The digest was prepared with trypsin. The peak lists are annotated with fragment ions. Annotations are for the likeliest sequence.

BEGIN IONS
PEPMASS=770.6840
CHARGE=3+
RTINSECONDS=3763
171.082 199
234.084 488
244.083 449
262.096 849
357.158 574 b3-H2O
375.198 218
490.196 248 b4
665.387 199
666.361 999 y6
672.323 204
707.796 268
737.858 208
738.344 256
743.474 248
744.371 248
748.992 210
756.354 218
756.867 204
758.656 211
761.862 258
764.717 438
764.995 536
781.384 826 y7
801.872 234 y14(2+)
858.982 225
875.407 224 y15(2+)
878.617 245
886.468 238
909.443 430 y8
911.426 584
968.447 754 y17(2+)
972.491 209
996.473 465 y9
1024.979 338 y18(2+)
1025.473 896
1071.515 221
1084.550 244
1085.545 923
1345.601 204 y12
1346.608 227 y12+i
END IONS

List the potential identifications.
C(cam)TLDAFEKDSFSQDGSFLSR
ID confidence: 99%

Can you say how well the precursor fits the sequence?
Calc. m/z 770.6830, error +1.4 ppm.

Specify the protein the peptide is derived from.
AP2 domain transcription factor AP2XI-2 (AP2XI2, A0A125YJB8), residues 1482 to 1501.